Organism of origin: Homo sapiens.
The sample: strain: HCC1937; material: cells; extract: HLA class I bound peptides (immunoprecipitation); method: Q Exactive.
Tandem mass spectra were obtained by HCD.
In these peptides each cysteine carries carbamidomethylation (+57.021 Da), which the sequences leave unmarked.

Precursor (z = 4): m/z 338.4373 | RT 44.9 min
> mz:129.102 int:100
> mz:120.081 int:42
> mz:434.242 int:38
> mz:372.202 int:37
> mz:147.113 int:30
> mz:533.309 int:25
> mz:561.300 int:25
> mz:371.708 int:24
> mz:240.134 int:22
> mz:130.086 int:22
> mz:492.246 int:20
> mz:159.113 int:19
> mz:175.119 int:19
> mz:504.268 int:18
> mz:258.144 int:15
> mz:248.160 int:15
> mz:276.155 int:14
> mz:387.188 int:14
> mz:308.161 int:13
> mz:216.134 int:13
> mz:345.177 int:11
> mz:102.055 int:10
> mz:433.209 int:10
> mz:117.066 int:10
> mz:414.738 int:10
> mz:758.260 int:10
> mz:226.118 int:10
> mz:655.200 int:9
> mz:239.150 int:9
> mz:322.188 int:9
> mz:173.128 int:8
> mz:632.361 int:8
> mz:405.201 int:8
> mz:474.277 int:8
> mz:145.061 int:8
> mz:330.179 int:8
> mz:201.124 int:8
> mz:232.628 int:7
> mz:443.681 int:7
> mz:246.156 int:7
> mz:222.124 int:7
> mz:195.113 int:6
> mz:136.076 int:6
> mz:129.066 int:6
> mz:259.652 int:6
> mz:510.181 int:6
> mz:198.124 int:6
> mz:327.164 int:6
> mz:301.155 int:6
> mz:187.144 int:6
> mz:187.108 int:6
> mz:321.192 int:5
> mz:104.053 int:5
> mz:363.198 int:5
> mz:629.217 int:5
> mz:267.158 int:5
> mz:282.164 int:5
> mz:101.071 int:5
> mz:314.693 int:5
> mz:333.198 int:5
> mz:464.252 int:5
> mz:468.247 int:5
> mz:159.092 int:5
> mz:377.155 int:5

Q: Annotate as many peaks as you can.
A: 129.102 y1-H2O | 120.081 F immonium | 372.202 y6-NH3(2+) | 147.113 y1 | 371.708 y6-H2O(2+) | 130.086 y1-NH3 | 492.246 b4 | 504.268 y4 | 258.144 y2-H2O | 276.155 y2 | 387.188 y3-H2O | 216.134 b2 | 345.177 b3 | 102.055 E immonium | 632.361 y5 | 405.201 y3 | 198.124 b2-H2O | 327.164 b3-H2O | 101.071 Q immonium | 464.252 a4

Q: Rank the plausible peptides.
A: SKEFVQKVEEK (prob. 0.99)

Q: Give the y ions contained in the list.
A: y1, y2, y3, y4 and y5.

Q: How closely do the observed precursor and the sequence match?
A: Against the calculated m/z of 338.4370, the error is +0.7 ppm.